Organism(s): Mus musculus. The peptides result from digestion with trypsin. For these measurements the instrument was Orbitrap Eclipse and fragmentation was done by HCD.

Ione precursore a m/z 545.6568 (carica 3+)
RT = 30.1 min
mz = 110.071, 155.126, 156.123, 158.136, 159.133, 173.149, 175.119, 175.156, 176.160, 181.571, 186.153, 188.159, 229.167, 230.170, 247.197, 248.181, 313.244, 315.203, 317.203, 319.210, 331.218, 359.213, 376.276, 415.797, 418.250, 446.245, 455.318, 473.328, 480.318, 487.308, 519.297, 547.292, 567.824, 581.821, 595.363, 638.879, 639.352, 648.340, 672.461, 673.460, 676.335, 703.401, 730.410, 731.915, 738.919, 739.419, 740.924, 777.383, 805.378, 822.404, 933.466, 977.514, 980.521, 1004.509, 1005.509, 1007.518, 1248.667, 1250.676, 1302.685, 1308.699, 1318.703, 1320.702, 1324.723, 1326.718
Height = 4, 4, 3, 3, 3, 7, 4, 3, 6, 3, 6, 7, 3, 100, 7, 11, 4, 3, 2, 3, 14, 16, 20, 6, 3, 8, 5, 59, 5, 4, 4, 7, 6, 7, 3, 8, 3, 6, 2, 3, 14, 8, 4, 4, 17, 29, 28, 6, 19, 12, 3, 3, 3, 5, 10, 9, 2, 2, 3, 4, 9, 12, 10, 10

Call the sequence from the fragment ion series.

The precursor at m/z 545.6568 with charge 3+ has a neutral mass of 1633.949 Da.

With a proton (1.007) as the starting point, the b ladder from the N-terminus reads:
b1 359.213: +358.206 = E with the terminal +229.16
b2 446.245: +87.032 = S
b3 547.292: +101.047 = T
b4 676.335: +129.043 = E
b5 805.378: +129.043 = E
Interval from the last b ion to the full peptide (MH+ less H2O): 811.57 = an unread stretch

Putting the steps together: (+229.16)-ESTEE[811.57]. This is not a full sequence.

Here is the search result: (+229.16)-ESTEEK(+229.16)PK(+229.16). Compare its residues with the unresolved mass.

K(+229.16)PK(+229.16) weighs 811.569, for the gap of 811.57.
Whole peptide: calculated 1633.950 Da, measured 1633.949.

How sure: 0.99
What each peak is: 230.170 (intact tag), 331.218 (a1), 359.213 (b1), 376.276 (y1), 415.797 (y3(2+)), 418.250 (a2), 446.245 (b2), 455.318 (y2-H2O), 473.328 (y2), 480.318 (y4(2+)), 519.297 (a3), 547.292 (b3), 581.821 (b6(2+)), 595.363 (y6(2+)), 638.879 (y7(2+)), 648.340 (a4), 676.335 (b4), 777.383 (a5), 805.378 (b5)